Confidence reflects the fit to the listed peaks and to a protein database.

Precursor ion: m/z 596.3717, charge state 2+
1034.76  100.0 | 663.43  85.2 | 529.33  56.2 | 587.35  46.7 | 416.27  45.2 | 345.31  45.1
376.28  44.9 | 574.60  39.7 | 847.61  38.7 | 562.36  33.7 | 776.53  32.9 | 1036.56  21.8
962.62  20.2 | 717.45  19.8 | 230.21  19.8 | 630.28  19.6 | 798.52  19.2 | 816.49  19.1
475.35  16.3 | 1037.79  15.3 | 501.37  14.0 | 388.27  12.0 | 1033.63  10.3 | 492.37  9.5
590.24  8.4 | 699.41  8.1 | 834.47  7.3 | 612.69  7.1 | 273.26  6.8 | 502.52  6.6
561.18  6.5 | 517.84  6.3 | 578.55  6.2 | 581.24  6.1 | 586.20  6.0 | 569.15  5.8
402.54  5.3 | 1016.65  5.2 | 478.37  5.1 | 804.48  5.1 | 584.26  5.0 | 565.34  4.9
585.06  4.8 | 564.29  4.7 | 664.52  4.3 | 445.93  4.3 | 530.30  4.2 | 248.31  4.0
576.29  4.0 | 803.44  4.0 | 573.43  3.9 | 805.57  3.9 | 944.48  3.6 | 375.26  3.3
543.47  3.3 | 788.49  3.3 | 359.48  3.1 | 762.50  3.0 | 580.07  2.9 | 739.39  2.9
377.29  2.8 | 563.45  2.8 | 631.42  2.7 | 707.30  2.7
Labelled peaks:
y1	376.28
y2	475.35
y3	562.36
y4	663.43
y5	776.53
y6	847.61
b1	345.31
b2	416.27
b3	529.33
b4	630.28
b5	717.45
b6	816.49
b5-18	699.41
b6-18	798.52
a2	388.27
a3	501.37
a6	788.49
precursor-18^2	587.35
y1 iso1	377.29
b3 iso1	530.30
y3 iso1	563.45
b4 iso1	631.42
y4 iso1	664.52
Suggested sequence: [TMT6plex]-DAITSVK[TMT6plex] 99%
Theoretical neutral mass: 1190.7276 Da
Mass error: +1.0 ppm
Share of listed intensity explained: 59%
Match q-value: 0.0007
Protein's organism: Paratrimastix pyriformis
Observed mass: 1190.729 Da
Order taken from the database: none

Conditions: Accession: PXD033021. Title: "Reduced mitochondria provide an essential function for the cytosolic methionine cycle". The sample analysed here came from Paratrimastix pyriformis. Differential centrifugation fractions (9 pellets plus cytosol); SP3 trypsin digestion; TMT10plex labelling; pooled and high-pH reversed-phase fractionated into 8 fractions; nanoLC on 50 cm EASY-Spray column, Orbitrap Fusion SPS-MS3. Experimental condition: material: cells; tmt channels: differential centrifugation subcellular fractions (LOPIT). Proteolysis: trypsin. Instrument: Orbitrap Fusion (fragmentation by CID). Fragments were measured at unit resolution, so match them within 0.5 m/z.